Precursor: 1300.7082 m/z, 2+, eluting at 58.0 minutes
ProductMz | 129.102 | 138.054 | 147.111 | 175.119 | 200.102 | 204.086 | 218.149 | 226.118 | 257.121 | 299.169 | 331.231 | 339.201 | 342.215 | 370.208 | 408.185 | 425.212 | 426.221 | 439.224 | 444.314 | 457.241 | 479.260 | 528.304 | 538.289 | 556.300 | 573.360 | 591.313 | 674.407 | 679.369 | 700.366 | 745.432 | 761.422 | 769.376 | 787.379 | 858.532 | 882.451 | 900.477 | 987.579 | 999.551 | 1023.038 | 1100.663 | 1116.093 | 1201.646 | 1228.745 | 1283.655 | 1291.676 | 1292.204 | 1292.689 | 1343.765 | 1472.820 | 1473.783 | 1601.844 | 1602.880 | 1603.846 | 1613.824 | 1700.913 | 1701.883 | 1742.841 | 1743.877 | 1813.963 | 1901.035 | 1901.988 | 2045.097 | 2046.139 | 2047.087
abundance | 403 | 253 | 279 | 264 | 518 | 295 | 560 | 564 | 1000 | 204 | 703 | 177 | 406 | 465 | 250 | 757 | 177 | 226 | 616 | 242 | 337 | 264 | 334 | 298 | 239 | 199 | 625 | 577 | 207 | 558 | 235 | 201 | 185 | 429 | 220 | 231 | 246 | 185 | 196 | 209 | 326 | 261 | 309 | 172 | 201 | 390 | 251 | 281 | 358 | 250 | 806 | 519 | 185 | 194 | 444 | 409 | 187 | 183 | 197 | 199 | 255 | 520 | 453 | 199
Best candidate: AQGLSVGSSLVEEDKLELATELLAK - very high
Modified residues: none
Monoisotopic mass: 2599.3956 Da
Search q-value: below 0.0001
Protein match: Phosphoglycerate kinase 1, chloroplastic (PGK1, Q9LD57)
Precursor neutral mass: 2599.402 Da
Order taken from the database: A1-Q2, G7-S8
Ions assigned: 147.11 y(1) | 218.15 y(2) | 331.23 y(3) | 444.31 y(4) | 573.36 y(5) | 674.41 y(6) | 745.43 y(7) | 858.53 y(8) | 987.58 y(9) | 1100.66 y(10) | 1228.75 y(11) | 1343.77 y(12) | 1472.82 y(13) | 1601.84 y(14) | 1700.91 y(15) | 1901.04 y(17) | 2045.10 y(19) | 1023.04 y(19)++ | 1116.09 y(21)++ | 200.10 b(2) | 257.12 b(3) | 370.21 b(4) | 457.24 b(5) | 556.30 b(6) | 700.37 b(8) | 787.38 b(9) | 900.48 b(10) | 999.55 b(11) | 1613.82 b(16) | 1742.84 b(17) | 129.10 y(1)-H2O | 439.22 b(5)-H2O | 538.29 b(6)-H2O | 769.38 b(9)-H2O | 882.45 b(10)-H2O | 1291.68 precursor-H2O++ | 1292.20 precursor-NH3++ | 299.17 int(QGL)

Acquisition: Species of origin: Arabidopsis thaliana. Conditions of this sample: strain: Col-0; material: seedling nuclei; time: 15-day-old seedlings; medium: MS medium with 1% sucrose; extract: nuclear protein extract. Proteolysis: trypsin. Measured on Q Exactive Plus.